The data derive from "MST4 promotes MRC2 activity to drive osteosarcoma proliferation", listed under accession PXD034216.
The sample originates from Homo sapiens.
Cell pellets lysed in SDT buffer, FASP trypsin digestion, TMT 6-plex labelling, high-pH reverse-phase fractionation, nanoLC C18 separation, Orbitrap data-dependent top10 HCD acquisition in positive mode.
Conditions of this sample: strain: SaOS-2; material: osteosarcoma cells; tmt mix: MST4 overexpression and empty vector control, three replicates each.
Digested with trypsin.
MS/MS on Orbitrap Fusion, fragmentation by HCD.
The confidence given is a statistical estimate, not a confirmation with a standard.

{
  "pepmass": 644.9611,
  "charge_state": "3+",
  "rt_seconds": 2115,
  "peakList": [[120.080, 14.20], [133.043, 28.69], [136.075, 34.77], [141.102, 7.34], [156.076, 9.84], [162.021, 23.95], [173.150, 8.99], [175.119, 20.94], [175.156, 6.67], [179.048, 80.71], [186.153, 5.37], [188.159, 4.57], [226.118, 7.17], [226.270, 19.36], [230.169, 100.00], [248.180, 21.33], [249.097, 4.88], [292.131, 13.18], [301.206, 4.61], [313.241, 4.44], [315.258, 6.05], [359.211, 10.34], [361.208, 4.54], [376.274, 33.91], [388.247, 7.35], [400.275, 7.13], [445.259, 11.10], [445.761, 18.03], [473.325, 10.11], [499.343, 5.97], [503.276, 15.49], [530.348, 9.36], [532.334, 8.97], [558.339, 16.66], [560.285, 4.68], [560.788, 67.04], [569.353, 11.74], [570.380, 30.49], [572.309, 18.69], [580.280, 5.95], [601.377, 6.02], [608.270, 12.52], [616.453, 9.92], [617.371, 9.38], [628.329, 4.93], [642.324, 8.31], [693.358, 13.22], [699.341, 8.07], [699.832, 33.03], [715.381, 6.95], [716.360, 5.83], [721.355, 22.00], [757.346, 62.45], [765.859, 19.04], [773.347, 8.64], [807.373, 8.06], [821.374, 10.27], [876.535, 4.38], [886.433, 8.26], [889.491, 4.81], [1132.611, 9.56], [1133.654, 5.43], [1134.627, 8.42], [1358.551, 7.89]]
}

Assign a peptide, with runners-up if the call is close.
1) [TMT6plex]-GMK[TMT6plex]DDDYDDQLC[Carbamidomethyl] - very strong, 99%

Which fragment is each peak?
133.043 -> imm C(cam), 136.075 -> imm Y, 179.048 -> y1, 230.169 -> whole tag, 292.131 -> y2, 388.247 -> b3^2, 445.761 -> b4^2, 503.276 -> b5^2, 560.788 -> b6^2, 642.324 -> b7^2, 699.832 -> b8^2, 757.346 -> b9^2, 821.374 -> b10^2

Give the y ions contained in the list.
y1 and y2.

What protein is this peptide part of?
Beta-arrestin-2 (ARRB2, P32121), residues 398 to 409.